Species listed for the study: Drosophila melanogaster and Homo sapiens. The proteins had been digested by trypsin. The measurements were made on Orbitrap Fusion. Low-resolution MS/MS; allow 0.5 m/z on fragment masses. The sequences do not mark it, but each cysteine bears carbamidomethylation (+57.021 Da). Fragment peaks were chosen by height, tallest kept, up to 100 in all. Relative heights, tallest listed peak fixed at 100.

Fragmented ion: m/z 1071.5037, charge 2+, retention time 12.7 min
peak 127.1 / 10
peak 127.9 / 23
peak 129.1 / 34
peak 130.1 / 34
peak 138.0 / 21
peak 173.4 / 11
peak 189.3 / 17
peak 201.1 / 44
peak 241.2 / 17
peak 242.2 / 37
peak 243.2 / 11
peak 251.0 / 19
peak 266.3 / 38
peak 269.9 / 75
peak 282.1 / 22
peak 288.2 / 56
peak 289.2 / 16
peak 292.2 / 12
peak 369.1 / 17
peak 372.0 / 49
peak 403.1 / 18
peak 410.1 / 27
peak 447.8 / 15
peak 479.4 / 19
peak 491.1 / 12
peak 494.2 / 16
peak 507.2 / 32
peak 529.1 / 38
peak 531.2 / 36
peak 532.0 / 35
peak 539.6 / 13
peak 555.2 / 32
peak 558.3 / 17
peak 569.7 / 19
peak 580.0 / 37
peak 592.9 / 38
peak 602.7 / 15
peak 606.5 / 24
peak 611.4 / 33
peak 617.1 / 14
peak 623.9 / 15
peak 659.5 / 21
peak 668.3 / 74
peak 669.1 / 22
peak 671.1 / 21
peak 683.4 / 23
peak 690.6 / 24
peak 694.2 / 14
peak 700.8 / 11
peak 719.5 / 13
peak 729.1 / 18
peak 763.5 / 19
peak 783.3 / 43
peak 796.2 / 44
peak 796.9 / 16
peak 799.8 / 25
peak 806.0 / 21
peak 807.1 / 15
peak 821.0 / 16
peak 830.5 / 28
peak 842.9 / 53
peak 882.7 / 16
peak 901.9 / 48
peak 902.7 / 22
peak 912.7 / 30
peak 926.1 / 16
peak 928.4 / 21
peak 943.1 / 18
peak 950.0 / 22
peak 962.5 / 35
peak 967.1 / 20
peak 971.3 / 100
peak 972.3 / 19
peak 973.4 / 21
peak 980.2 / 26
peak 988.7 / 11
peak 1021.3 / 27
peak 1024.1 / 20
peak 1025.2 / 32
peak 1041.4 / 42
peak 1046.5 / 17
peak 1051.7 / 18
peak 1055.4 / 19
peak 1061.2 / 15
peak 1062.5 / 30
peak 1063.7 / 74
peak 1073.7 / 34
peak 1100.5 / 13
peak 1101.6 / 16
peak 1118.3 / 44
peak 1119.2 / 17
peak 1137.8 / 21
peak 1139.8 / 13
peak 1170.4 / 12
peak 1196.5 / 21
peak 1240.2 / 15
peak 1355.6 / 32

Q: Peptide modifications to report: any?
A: Modifications to report: none.

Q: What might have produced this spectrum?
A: SISLKEEDTDVEQHQNNR
Chance of being right: 0.99

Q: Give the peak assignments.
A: y16++ (971.3), y5 (668.3), b3 (288.2), b2 (201.1), b10 (1118.3), y6 (796.2), b5 (529.1), y4 (531.2), y11 (1355.6), precursor-H2O++ (1062.5), y5 isotope (669.1), y3 (403.1), b10 isotope (1119.2), b10-H2O (1100.5)

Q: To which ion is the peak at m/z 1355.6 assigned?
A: Identity of m/z 1355.6: y11 - the last 11 residues (DTDVEQHQNNR), charge 1+.

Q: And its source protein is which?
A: LD30155p (lost, Q9VN21, Drosophila melanogaster), residues 277 to 294.

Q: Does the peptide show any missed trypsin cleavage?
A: 1 missed: after K5.